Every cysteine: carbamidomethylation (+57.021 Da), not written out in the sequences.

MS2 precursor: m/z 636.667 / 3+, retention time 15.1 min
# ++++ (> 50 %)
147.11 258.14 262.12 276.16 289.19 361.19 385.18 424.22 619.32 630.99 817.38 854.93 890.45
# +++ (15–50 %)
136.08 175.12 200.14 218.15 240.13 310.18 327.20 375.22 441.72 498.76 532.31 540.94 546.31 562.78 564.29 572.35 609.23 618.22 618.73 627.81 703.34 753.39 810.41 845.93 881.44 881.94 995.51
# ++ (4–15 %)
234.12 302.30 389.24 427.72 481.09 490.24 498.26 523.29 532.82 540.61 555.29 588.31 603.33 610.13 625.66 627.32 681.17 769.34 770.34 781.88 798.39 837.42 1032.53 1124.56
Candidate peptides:
#1 KALMRPIGSHNDNANAAK | 0.99
PTMs: none
Calculated mass: 1906.9796 Da
Neutral mass: 1906.979 Da
Assigned peaks: 147.11 -> y_1, 200.14 -> b_2, 218.15 -> y_2, 240.13 -> int IGS-H2O, 258.14 -> int IGS, 289.19 -> y_3, 546.31 -> b_10++, 588.31 -> y_6, 603.33 -> b_11++, 630.99 -> precursor-NH3+++, 703.34 -> y_7, 753.39 -> b_14++, 798.39 -> y_15++, 810.41 -> b_15++, 817.38 -> y_8, 837.42 -> b_16-NH3++, 845.93 -> b_16++, 854.93 -> y_16++, 881.44 -> b_17++, 881.94 -> y_17-NH3++, 890.45 -> y_17++

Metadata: Protease for the digest: trypsin.